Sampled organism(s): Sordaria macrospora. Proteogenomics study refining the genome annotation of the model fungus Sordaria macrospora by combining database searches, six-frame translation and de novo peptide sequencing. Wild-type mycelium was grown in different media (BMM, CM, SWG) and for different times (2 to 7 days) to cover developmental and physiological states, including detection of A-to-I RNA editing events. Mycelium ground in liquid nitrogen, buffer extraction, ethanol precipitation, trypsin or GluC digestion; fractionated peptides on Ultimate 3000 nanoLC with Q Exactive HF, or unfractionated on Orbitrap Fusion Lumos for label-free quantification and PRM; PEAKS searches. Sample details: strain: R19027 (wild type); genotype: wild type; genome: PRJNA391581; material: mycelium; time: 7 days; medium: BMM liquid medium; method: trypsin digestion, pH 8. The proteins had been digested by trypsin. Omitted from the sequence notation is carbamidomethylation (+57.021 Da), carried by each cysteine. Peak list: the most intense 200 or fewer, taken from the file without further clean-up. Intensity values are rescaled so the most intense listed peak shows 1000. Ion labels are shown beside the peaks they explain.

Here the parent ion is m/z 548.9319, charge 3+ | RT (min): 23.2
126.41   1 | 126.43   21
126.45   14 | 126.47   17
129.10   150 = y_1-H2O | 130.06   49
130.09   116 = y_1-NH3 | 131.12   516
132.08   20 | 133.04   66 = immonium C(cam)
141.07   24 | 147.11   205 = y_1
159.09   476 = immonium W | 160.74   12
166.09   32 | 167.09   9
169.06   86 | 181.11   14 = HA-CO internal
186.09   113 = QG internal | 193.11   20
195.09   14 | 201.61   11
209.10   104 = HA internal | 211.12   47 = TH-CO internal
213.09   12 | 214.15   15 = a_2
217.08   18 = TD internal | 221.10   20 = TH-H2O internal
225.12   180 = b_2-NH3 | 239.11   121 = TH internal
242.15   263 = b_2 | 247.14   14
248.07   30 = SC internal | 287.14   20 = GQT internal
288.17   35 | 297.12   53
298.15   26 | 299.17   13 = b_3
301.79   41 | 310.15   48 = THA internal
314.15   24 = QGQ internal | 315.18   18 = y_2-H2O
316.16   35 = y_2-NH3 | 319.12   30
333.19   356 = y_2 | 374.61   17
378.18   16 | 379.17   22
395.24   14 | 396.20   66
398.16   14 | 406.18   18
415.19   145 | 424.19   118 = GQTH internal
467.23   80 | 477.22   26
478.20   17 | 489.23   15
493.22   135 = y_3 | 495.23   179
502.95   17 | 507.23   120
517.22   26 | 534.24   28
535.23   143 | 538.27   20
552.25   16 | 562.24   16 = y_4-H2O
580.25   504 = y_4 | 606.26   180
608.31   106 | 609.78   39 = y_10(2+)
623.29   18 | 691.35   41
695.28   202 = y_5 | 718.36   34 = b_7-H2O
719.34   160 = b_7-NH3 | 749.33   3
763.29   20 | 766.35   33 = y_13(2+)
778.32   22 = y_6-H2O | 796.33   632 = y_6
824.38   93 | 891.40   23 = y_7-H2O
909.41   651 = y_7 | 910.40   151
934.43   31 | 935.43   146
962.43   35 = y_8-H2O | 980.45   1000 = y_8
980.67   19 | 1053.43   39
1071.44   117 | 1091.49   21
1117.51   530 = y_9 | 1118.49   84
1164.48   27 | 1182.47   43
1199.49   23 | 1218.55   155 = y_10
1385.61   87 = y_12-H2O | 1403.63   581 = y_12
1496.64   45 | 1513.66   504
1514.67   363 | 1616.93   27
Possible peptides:
* IQGQTHALTDSCWK | secure
Modifications: only the fixed ones; Molecular formula: C70H109N21O23S; Calculated mass: 1643.7726 Da; Precursor error: +0.8 ppm; Matched intensity: 64%; Cleavages seen: 13 of 13; Protein's organism: Sordaria macrospora; Neutral mass: 1643.774 Da; Residues whose order the peaks leave open: none